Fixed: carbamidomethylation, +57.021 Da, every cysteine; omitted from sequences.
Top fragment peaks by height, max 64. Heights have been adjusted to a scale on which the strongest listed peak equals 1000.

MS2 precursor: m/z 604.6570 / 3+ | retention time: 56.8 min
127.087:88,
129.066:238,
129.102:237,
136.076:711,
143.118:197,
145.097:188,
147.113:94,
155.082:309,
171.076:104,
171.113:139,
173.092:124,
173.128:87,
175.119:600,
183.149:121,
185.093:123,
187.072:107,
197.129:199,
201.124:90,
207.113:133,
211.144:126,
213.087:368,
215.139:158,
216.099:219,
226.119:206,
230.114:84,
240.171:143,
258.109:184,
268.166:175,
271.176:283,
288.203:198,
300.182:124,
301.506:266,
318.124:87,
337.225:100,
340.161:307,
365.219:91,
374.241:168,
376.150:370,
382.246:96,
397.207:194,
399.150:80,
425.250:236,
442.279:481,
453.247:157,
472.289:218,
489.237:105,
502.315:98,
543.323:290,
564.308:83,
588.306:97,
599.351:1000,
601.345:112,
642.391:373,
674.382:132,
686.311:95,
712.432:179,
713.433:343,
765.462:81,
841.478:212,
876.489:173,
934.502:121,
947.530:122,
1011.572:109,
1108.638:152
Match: TNPDYLPGIELPQNLK
ID confidence: near certain
Mods: none
Chemical formula: C82H130N20O26
Calculated monoisotopic mass: 1810.9465 Da
Precursor mass error: +1.5 ppm
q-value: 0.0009
Measured neutral mass: 1810.949 Da
Order not shown by the fragments: T1-N2, P3-L6, P7-I9, P12-Q13, N14-L15
Fragment annotation: 129.102 = y1-H2O, 136.076 = Y immonium, 147.113 = y1, 216.099 = b2, 268.166 = internal-LPG, 300.182 = y5++, 340.161 = internal-PQN, 374.241 = y3, 376.150 = internal-PDY, 397.207 = internal-PGIE, 453.247 = internal-LPQN, 489.237 = internal-PDYL, 599.351 = y5, 686.311 = b6-H2O, 712.432 = y6, 841.478 = y7, 1108.638 = y10

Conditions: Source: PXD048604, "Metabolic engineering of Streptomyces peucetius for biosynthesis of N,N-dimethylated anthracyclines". The origin of the sample is Streptomyces peucetius subsp. caesius. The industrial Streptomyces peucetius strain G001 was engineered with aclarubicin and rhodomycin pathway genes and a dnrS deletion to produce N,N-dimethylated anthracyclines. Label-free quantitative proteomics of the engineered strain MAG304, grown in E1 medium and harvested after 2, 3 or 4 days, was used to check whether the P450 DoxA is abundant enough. The protein sample was treated with trypsin for digestion. The peptide ions were fragmented by HCD; the mass spectrometer was Q Exactive HF.